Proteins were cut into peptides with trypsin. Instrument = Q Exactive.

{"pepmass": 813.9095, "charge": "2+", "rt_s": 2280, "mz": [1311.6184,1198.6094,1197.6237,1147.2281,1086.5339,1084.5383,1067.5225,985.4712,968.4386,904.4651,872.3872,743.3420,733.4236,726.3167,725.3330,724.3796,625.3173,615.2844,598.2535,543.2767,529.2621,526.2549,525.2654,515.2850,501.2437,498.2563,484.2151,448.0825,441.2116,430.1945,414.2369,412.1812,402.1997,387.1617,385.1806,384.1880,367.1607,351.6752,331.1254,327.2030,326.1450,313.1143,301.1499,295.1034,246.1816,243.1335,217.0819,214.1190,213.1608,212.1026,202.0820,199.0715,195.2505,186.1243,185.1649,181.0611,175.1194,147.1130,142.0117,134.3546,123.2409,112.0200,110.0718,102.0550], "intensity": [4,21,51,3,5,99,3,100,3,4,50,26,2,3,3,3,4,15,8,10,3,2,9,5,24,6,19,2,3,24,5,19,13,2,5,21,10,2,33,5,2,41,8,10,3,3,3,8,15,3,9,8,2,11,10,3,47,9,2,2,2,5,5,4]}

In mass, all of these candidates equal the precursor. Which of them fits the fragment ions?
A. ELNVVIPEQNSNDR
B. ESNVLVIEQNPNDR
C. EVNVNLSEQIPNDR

B.

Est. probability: 0.99
Ions assigned: [(985.4712, "y8"), (1084.5383, "y9"), (1197.6237, "y10"), (872.3872, "y7"), (175.1194, "y1"), (313.1143, "b3-H2O"), (331.1254, "b3"), (743.3420, "y6"), (501.2437, "y4"), (430.1945, "b4"), (412.1812, "b4-H2O"), (484.2151, "y4-NH3"), (213.1608, "int(VL)"), (615.2844, "y5"), (402.1997, "a4"), (186.1243, "int(NV-CO)"), (185.1649, "int(VL-CO)"), (543.2767, "b5"), (525.2654, "b5-H2O"), (202.0820, "int(SN)"), (199.0715, "b2-H2O"), (301.1499, "int(SNV)"), (214.1190, "int(NV)"), (598.2535, "y5-NH3"), (414.2369, "int(SNVL)"), (515.2850, "a5"), (327.2030, "int(NVL)"), (102.0550, "a1"), (625.3173, "b6-NH3"), (243.1335, "int(IE)"), (217.0819, "b2"), (726.3167, "y6-NH3"), (1067.5225, "y9-NH3"), (725.3330, "y6-H2O"), (212.1026, "int(NP)"), (968.4386, "y8-NH3"), (387.1617, "y3-NH3"), (526.2549, "b5-NH3"), (326.1450, "int(NPN)")]